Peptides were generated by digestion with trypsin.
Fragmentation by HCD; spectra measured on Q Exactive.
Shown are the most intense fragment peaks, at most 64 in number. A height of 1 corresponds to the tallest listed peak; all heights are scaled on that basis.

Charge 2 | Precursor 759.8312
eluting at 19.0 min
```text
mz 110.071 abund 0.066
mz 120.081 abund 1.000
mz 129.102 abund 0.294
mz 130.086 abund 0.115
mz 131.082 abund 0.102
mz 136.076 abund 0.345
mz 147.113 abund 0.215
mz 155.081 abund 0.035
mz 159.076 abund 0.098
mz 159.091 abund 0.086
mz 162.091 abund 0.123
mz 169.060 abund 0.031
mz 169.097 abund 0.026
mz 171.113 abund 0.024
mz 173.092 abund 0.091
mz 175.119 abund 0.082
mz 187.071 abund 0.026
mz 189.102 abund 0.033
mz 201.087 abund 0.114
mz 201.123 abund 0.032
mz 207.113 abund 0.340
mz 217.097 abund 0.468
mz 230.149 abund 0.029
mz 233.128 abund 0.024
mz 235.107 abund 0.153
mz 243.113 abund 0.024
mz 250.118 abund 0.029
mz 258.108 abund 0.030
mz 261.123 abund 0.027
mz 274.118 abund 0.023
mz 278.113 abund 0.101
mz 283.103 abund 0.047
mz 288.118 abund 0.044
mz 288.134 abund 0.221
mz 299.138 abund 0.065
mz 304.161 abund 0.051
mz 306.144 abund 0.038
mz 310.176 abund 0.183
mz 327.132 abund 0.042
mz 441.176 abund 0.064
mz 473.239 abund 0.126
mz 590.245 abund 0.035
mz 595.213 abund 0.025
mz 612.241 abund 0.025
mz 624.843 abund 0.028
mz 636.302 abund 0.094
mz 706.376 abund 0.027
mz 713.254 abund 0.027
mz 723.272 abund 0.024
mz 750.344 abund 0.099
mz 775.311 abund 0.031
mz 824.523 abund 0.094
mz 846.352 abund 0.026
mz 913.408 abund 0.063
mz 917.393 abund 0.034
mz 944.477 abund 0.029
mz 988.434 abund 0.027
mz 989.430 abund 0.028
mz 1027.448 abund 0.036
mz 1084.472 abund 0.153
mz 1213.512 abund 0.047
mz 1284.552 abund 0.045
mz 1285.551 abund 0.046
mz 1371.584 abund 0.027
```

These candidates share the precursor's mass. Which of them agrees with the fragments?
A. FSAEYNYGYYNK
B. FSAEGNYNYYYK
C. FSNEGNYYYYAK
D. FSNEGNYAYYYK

B.

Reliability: 99%
Assigned peaks: {"imm F": 120.08, "y1-H2O": 129.10, "y1-NH3": 130.09, "int SA-CO": 131.08, "imm Y": 136.08, "y1": 147.11, "int SA": 159.08, "int EG-H2O": 169.06, "int AE-CO": 173.09, "int EG": 187.07, "int AE": 201.09, "a2": 207.11, "b2-H2O": 217.10, "b2": 235.11, "int NY-CO": 250.12, "int AEG": 258.11, "int NY": 278.11, "int SAE": 288.12, "b3-H2O": 288.13, "int YY-CO": 299.14, "b3": 306.14, "y2": 310.18, "int YY": 327.13, "int YNY": 441.18, "y3": 473.24, "y4": 636.30, "y5": 750.34, "y6": 913.41, "y7": 1027.45, "y8": 1084.47, "y9": 1213.51, "y10": 1284.55, "y10 13C": 1285.55, "y11": 1371.58}